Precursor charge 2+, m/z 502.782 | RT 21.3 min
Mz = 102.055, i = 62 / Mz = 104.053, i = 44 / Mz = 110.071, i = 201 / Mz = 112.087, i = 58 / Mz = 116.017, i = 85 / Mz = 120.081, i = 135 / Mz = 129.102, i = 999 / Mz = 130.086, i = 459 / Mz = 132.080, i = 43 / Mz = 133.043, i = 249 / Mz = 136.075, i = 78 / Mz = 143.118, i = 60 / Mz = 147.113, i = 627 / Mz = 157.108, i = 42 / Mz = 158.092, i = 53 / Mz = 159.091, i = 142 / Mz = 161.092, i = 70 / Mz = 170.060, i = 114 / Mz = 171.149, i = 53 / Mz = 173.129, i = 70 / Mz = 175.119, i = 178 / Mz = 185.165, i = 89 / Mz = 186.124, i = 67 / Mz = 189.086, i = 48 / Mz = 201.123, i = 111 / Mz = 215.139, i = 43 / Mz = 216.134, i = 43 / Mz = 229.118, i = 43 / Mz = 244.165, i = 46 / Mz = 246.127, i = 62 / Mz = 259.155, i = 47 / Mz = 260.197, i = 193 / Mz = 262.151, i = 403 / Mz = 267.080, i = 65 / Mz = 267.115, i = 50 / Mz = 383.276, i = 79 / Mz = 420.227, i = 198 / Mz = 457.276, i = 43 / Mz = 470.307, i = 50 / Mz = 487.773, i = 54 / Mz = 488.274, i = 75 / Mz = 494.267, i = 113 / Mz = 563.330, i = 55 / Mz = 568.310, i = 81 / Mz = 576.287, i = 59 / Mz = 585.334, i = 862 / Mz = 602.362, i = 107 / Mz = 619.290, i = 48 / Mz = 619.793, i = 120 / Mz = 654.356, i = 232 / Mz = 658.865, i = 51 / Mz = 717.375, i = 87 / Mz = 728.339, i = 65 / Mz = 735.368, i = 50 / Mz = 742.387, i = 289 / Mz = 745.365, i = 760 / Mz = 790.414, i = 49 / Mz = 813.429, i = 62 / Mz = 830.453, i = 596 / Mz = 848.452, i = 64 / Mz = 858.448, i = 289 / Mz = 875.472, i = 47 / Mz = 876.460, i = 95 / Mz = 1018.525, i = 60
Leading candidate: RLLSDC(cam)LK - very high
Molecular formula: C42H77N13O13S
Share of listed intensity explained: 60%
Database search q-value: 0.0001
Residues whose order the peaks leave open: none
Labelled peaks:
Mz = 102.055, i = 62, id = ? / Mz = 104.053, i = 44, id = ? / Mz = 110.071, i = 201, id = ? / Mz = 112.087, i = 58, id = imm R-NH3 / Mz = 116.017, i = 85, id = ? / Mz = 120.081, i = 135, id = ? / Mz = 129.102, i = 999, id = y1-H2O / Mz = 130.086, i = 459, id = y1-NH3 / Mz = 132.080, i = 43, id = ? / Mz = 133.043, i = 249, id = imm C(cam) / Mz = 136.075, i = 78, id = ? / Mz = 143.118, i = 60, id = ? / Mz = 147.113, i = 627, id = y1 / Mz = 157.108, i = 42, id = ? / Mz = 158.092, i = 53, id = ? / Mz = 159.091, i = 142, id = ? / Mz = 161.092, i = 70, id = ? / Mz = 170.060, i = 114, id = ? / Mz = 171.149, i = 53, id = ? / Mz = 173.129, i = 70, id = int. LS-CO / Mz = 175.119, i = 178, id = ? / Mz = 185.165, i = 89, id = ? / Mz = 186.124, i = 67, id = ? / Mz = 189.086, i = 48, id = ? / Mz = 201.123, i = 111, id = int. LS / Mz = 215.139, i = 43, id = ? / Mz = 216.134, i = 43, id = ? / Mz = 229.118, i = 43, id = ? / Mz = 244.165, i = 46, id = ? / Mz = 246.127, i = 62, id = ? / Mz = 259.155, i = 47, id = ? / Mz = 260.197, i = 193, id = y2 / Mz = 262.151, i = 403, id = ? / Mz = 267.080, i = 65, id = ? / Mz = 267.115, i = 50, id = ? / Mz = 383.276, i = 79, id = b3 / Mz = 420.227, i = 198, id = y3 / Mz = 457.276, i = 43, id = ? / Mz = 470.307, i = 50, id = b4 / Mz = 487.773, i = 54, id = ? / Mz = 488.274, i = 75, id = ? / Mz = 494.267, i = 113, id = precursor-NH3++ / Mz = 563.330, i = 55, id = ? / Mz = 568.310, i = 81, id = b5-NH3 / Mz = 576.287, i = 59, id = ? / Mz = 585.334, i = 862, id = b5 / Mz = 602.362, i = 107, id = ? / Mz = 619.290, i = 48, id = ? / Mz = 619.793, i = 120, id = ? / Mz = 654.356, i = 232, id = ? / Mz = 658.865, i = 51, id = ? / Mz = 717.375, i = 87, id = ? / Mz = 728.339, i = 65, id = b6-NH3 / Mz = 735.368, i = 50, id = y6 / Mz = 742.387, i = 289, id = ? / Mz = 745.365, i = 760, id = b6 / Mz = 790.414, i = 49, id = ? / Mz = 813.429, i = 62, id = ? / Mz = 830.453, i = 596, id = a7 / Mz = 848.452, i = 64, id = y7 / Mz = 858.448, i = 289, id = b7 / Mz = 875.472, i = 47, id = ? / Mz = 876.460, i = 95, id = ? / Mz = 1018.525, i = 60, id = ?

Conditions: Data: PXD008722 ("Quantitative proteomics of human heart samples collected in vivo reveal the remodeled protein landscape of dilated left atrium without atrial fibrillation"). The sample comes from Homo sapiens. The proteins underwent trypsin digestion. Peptides were fragmented with HCD and the spectra were recorded on Q Exactive.